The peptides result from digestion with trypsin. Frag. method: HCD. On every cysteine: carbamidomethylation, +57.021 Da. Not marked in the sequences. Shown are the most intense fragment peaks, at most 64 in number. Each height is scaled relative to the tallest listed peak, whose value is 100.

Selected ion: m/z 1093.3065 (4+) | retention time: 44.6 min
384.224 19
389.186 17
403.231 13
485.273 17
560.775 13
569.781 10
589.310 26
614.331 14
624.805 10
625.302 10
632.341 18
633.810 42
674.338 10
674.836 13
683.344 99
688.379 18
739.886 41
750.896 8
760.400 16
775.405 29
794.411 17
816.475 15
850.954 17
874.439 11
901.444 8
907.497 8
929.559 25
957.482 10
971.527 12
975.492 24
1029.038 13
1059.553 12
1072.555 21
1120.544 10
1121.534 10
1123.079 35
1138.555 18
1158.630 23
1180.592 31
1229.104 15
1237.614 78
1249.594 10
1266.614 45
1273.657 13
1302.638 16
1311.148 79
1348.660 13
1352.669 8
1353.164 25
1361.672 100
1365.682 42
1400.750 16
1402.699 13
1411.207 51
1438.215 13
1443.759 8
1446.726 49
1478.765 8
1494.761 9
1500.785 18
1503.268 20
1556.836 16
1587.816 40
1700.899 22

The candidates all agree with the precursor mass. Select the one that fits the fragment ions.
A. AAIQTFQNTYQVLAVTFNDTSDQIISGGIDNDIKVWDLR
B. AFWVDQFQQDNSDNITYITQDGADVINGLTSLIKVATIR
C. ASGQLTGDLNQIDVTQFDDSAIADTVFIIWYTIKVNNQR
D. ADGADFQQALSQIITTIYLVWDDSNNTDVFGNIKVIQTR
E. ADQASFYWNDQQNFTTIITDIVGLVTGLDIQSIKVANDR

Option A.

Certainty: 0.99
Explained peaks: y24++ at 1361.67, y23++ at 1311.15, y22++ at 1237.61, y25++ at 1411.21, y26++ at 1446.73, b11 at 1266.61, b12 at 1365.68, y14 at 1587.82, y20++ at 1123.08, y21++ at 1180.59, y4 at 589.31, y7 at 929.56, y24-NH3++ at 1353.16, b9 at 975.49, y9 at 1158.63, y15 at 1700.90, y19++ at 1072.56, y27++ at 1503.27, b4 at 384.22, y5 at 688.38, b6 at 632.34, y13 at 1500.79, b10 at 1138.56, b5 at 485.27, y15++ at 850.95, y14++ at 794.41, y23-NH3++ at 1302.64, b7 at 760.40, y6 at 816.48, y22-NH3++ at 1229.10, b6-H2O at 614.33, y26-NH3++ at 1438.22, b12-NH3 at 1348.66, y25-NH3++ at 1402.70, y3 at 403.23, y10 at 1273.66, y18++ at 1029.04, y17++ at 971.53, b8 at 874.44, b11-NH3 at 1249.59, b10-H2O at 1120.54, b10-NH3 at 1121.53, b9-H2O at 957.48, y27-NH3++ at 1494.76, y24-H2O++ at 1352.67, y12 at 1443.76, y13++ at 750.90, y16++ at 907.50, b13 at 1478.77